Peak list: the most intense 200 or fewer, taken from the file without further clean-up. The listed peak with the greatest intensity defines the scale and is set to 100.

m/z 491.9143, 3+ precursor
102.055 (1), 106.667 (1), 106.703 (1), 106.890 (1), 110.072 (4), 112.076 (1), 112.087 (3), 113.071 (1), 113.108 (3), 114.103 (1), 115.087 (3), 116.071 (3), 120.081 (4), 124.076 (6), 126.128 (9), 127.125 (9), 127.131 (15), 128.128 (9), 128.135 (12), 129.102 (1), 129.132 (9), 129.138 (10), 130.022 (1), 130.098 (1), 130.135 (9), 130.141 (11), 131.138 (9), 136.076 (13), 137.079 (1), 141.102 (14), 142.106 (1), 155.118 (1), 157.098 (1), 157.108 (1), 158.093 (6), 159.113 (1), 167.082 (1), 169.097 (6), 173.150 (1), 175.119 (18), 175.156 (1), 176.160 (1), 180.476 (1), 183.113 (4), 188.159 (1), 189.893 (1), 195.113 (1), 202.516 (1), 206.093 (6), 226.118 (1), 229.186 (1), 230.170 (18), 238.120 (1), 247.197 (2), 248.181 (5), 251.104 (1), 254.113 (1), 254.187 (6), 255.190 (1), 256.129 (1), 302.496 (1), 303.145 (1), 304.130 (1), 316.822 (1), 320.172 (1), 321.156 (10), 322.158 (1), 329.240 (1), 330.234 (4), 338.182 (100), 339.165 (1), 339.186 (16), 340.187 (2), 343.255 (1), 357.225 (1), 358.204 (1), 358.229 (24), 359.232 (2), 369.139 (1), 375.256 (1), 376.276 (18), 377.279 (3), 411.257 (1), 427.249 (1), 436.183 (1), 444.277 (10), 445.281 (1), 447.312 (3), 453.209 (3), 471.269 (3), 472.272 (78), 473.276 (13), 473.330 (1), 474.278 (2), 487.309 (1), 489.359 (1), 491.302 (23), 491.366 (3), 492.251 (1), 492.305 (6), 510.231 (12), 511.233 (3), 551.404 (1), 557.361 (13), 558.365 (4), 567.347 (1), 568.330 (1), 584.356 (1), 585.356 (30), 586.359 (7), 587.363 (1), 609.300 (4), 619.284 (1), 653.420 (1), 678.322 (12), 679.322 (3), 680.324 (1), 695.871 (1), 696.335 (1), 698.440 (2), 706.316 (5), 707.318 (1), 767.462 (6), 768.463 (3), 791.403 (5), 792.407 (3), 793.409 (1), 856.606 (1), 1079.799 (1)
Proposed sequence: [TMT6plex]-QNLLS[Phospho]VGDYR (prob. 0.99)
Modifications: a TMT 6/10/11-plex tag on the N-terminus and phosphorylation on S5
Formula: C58[13C]4H102N16[15N]O22P
Precursor error: -1.1 ppm
Intensity explained: 76%
Backbone bonds with an ion: 9 of 9
Taxon: Homo sapiens
Order taken from the database: none
Explained peaks:
112.09	immonium R-17
126.13	reporter
127.13	reporter
127.13	reporter
128.13	reporter
128.14	reporter
129.10	int(VG-28)
129.13	reporter
129.14	reporter
130.14	reporter
130.14	reporter
131.14	reporter
136.08	immonium Y
137.08	immonium Y M+1
157.10	int(VG)
157.11	y1-18
158.09	y1-17
175.12	y1
230.17	tag ion
320.17	y2-18
321.16	y2-17
322.16	y2-17 M+1
330.23	a1
338.18	y2
339.19	y2 M+1
340.19	y2 M+2
358.23	b1
359.23	b1 M+1
436.18	y3-17
444.28	a2
445.28	a2 M+1
453.21	y3
472.27	b2
473.28	b2 M+1
474.28	b2 M+2
510.23	y4
511.23	y4 M+1
557.36	a3
558.37	a3 M+1
567.35	b3-18
568.33	b3-17
585.36	b3
586.36	b3 M+1
587.36	b3 M+2
609.30	y5
678.32	y6-98
679.32	y6-98 M+1
680.32	y6-98 M+2
698.44	b4
767.46	b5-98
768.46	b5-98 M+1
791.40	y7-98
792.41	y7-98 M+1
793.41	y7-98 M+2

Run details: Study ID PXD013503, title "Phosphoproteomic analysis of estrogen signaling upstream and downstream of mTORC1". The sample under study is from Homo sapiens. Sample details: strain: MCF-7; material: cells; mixed conditions: estrogen; estrogen plus rapamycin. Instrument: Q Exactive.